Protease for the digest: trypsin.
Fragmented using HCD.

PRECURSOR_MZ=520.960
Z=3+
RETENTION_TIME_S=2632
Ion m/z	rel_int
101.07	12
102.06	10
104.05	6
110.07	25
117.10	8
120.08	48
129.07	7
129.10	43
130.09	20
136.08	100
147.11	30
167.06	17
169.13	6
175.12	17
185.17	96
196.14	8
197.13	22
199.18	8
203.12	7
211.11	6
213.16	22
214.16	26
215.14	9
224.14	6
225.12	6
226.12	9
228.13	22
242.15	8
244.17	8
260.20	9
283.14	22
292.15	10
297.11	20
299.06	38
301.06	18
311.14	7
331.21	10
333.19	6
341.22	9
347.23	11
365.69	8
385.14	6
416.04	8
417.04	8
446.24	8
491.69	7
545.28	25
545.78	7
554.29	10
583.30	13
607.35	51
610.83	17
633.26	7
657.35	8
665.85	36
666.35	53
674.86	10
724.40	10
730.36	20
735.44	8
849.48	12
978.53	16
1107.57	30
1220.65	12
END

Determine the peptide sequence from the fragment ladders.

The precursor ion (m/z 520.960, charge 3+) has a neutral mass of 1559.858 Da.

y ladder, read from the C-terminal end, beginning with water plus a proton (19.018):
y1 147.11: +128.09 = K
y2 260.20: +113.09 = L/I
y3 347.23: +87.03 = S
y5 607.35: +260.12 = a mass that would fit L/I + M(+15.99), or P + Y
y6 735.44: +128.09 = K
y7 849.48: +114.04 = N
y8 978.53: +129.05 = E
y9 1107.57: +129.04 = E
y10 1220.65: +113.08 = L/I
MH+ minus the last y ion: 340.22 = a gap that this step does not resolve

b series read N-terminus first; origin at a proton (1.007):
b2 213.16: +212.15 = a mass that would fit L/I + V
b3 341.22: +128.06 = Q

Result: (212.15 Da)QLEENK(260.12 Da)SLK, incomplete where a mass is shown. Mass does not tell L from I, so L stands for either.

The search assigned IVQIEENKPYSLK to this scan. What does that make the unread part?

Gap 212.15 -> IV (212.152)
Gap 260.12 -> PY (260.116)
Calculated mass 1559.856 Da; observed 1559.858 Da.

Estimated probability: 99%
Assignments:
| m/z | ion |
|---|---|
| 147.11 | y1 +K |
| 260.20 | y2 +L |
| 347.23 | y3 +S |
| 607.35 | y5 +PY |
| 735.44 | y6 +K |
| 849.48 | y7 +N |
| 978.53 | y8 +E |
| 1107.57 | y9 +E |
| 554.29 | y9(2+) |
| 1220.65 | y10 +I |
| 610.83 | y10(2+) |
| 674.86 | y11(2+) +Q |
| 724.40 | y12(2+) +V |
| 213.16 | b2 +IV |
| 341.22 | b3 +Q |
| 129.10 | y1-H2O |
| 130.09 | y1-NH3 |
| 665.85 | y11-H2O(2+) |
| 666.35 | y11-NH3(2+) |
| 185.17 | a2 |
| 214.16 | internal-QI-CO |
| 228.13 | internal-VQ |
| 242.15 | internal-QI |
| 101.07 | imm(Q) |
| 102.06 | imm(E) |
| 136.08 | imm(Y) |